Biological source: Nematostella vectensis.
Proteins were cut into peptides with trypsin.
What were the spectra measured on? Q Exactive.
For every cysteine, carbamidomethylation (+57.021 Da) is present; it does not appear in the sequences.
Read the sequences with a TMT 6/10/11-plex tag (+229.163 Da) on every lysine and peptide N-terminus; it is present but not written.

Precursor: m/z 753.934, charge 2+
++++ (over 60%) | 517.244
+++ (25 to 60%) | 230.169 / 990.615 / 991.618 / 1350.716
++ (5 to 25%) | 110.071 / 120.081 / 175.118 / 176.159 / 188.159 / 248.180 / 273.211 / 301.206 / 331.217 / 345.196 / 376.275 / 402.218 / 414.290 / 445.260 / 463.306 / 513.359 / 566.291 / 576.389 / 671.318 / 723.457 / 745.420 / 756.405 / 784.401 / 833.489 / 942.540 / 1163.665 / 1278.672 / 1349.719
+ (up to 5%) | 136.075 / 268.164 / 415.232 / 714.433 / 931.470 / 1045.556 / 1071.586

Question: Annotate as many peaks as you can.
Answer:
120.081,Imm-F
230.169,intact tag
268.164,PGI internal
345.196,b1
376.275,y1
402.218,b2
415.232,PGIF internal
463.306,y2
517.244,b3
576.389,y3
671.318,b5
723.457,y4
745.420,prec-NH3++
756.405,a6
784.401,b6
931.470,b7
990.615,y7

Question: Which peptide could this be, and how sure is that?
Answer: DGDPGIFISK
P(correct): 0.99

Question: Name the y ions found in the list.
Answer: y1, y2, y3, y4 and y7.

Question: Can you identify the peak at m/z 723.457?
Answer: The identity of the m/z 723.457 peak is y4: the last 4 residues (FISK), charge 1+.

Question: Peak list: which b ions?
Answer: b1, b2, b3, b5, b6 and b7.

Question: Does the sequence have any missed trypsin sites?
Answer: No, none.